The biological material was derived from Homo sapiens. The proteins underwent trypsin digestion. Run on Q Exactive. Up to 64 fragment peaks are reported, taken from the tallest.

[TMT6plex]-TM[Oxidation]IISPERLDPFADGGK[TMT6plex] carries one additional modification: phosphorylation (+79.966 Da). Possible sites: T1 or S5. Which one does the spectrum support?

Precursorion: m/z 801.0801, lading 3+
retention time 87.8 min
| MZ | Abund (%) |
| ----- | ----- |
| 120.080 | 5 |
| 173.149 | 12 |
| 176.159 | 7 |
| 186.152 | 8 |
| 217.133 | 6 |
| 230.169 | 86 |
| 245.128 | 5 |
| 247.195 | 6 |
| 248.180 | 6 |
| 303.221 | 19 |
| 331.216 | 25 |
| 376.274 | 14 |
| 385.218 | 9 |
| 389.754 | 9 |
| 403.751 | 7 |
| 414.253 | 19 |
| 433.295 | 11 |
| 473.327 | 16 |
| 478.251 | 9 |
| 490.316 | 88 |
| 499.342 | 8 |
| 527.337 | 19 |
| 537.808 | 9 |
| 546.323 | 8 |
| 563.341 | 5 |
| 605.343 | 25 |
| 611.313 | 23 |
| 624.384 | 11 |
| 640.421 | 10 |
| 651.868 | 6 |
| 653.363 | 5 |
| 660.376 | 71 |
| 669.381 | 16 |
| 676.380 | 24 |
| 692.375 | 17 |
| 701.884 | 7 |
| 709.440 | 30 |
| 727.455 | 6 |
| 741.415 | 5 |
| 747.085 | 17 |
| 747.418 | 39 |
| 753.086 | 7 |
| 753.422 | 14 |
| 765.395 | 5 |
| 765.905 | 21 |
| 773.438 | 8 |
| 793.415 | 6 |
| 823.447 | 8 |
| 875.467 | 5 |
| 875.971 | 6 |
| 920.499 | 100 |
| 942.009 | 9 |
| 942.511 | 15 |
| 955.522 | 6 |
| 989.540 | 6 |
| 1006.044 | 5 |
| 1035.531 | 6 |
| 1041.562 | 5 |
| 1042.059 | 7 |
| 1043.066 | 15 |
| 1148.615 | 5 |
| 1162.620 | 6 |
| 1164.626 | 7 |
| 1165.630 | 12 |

The modification resides on S5; written in full, [TMT6plex]-TM[Oxidation]IIS[Phospho]PERLDPFADGGK[TMT6plex]. The ions b1 at 331.216 and b2 at 478.251 fit S5 and not T1.

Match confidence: near certain, 99%
Identified fragments: 120.080 [immonium F], 230.169 [intact tag], 303.221 [a1], 331.216 [b1], 376.274 [y1], 385.218 [RLD internal], 414.253 [b2-CH4SO], 433.295 [y2], 478.251 [b2], 490.316 [y3], 527.337 [b3-CH4SO], 563.341 [a3], 605.343 [y4], 611.313 [PERLD internal], 640.421 [b4-CH4SO], 676.380 [y5], 692.375 [b10-H3PO4++], 765.905 [y12++], 773.438 [b5-H3PO4], 823.447 [y6], 920.499 [y7], 1035.531 [y8], 1148.615 [y9]